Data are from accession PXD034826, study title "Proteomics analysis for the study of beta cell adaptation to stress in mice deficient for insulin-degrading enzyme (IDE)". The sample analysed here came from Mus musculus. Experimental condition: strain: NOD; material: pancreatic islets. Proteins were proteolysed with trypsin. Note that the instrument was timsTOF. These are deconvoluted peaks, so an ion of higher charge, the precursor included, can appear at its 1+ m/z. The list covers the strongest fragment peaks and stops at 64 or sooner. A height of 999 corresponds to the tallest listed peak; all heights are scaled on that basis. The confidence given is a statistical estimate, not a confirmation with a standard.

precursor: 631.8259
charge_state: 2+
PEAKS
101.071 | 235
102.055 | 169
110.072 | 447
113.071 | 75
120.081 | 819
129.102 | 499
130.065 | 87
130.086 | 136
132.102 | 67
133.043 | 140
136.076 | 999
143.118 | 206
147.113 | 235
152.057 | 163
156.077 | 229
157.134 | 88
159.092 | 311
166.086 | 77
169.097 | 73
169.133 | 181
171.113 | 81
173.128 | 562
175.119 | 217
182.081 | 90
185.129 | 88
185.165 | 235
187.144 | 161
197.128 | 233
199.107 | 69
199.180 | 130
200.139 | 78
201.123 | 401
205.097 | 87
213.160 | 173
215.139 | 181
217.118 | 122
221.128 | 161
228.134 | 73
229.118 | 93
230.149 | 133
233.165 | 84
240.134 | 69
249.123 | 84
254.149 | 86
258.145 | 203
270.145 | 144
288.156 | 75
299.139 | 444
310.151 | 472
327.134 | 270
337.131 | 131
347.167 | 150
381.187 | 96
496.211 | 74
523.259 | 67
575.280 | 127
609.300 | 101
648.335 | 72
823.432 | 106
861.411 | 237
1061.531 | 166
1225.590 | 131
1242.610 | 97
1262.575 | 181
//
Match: YYITIIDAPGH
ID confidence: probable
Modified residues: none
Calculated mass: 1261.6343 Da
Explained intensity: 27%
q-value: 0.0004
Protein: Elongation factor 1-alpha 2 (Eef1a2, P62631)
Position in protein: 85-95
Species: Mus musculus
Precursor neutral mass: 1261.637 Da
Termini: one end was not made by the enzyme
Marked peaks: 136.076 is imm. Y, 310.151 is y3, 110.072 is imm. H, 299.139 is a2, 327.134 is b2, 156.077 is y1, 823.432 is y8, 609.300 is y6, 381.187 is y4, 496.211 is y5, 523.259 is b4-H2O